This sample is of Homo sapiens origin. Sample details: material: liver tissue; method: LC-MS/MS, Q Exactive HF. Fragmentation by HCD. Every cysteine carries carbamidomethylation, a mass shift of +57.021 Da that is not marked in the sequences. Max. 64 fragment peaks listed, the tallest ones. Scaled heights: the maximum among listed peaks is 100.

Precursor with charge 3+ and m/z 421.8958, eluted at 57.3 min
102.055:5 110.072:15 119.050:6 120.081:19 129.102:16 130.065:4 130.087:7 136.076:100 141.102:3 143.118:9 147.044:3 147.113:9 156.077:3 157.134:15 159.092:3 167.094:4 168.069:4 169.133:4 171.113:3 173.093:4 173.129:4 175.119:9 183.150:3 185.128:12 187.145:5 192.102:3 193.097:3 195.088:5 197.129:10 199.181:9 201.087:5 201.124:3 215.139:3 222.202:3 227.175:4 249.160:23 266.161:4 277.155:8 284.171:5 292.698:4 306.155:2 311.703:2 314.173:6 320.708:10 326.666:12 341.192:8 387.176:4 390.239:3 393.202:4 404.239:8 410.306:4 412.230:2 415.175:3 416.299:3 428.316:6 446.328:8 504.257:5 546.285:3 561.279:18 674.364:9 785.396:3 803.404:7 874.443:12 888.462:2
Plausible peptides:
1. YLLAELGYGHK	99%
PTMs: none | Cleavages seen: 9 of 10 | Protein match: 5-oxoprolinase (OPLAH, O14841) | Protein positions: 677-687 | Organism: Homo sapiens | Precursor neutral mass: 1262.666 Da | Residues the ladder does not order: Y1-L2
Fragment matches:
- 147.113: y1
- 284.171: y2
- 341.192: y3
- 504.257: y4
- 561.279: y5
- 674.364: y6
- 803.404: y7
- 874.443: y8
- 277.155: b2
- 390.239: b3
- 129.102: y1-H2O
- 130.087: y1-NH3
- 266.161: y2-H2O
- 785.396: y7-H2O
- 393.202: y7-H2O 2+
- 249.160: a2
- 143.118: internal LG-CO
- 157.134: internal LA-CO
- 167.094: internal GH-CO
- 171.113: internal LG
- 173.093: internal AE-CO
- 185.128: internal LA
- 195.088: internal GH
- 199.181: internal LL-CO
- 201.087: internal AE
- 227.175: internal LL
- 314.173: internal LAE
- 415.175: internal GYGH
- 102.055: immonium E
- 110.072: immonium H
- 136.076: immonium Y